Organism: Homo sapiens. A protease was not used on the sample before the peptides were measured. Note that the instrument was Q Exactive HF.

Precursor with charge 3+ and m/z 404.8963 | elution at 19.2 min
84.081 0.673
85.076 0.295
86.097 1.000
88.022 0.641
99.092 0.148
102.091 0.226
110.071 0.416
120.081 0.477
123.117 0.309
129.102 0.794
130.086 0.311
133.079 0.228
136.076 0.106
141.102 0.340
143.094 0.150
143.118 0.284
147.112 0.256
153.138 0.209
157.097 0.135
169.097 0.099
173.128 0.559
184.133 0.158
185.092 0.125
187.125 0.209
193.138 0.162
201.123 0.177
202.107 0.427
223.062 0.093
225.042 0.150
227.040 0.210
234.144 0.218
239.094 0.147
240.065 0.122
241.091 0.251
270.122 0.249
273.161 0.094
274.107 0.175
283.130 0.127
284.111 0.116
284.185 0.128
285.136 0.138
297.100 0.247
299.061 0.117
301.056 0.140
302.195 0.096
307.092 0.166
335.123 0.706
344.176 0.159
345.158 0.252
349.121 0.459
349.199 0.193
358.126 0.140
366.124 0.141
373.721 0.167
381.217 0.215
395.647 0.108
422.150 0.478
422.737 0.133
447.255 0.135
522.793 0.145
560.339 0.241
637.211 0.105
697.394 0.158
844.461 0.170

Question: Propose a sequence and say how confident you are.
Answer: APSIFHLNVSK
How sure: 0.99

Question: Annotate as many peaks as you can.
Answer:
K-17 immonium: 84.081
L/I immonium: 86.097
H immonium: 110.071
F immonium: 120.081
y1-18: 129.102
y1-17: 130.086
a2: 141.102
y1: 147.112
b2: 169.097
y2: 234.144
y6^2: 349.199
y10^3: 381.217
y7^2: 422.737
y4: 447.255
y9^2: 522.793
y5: 560.339
y6: 697.394
y7: 844.461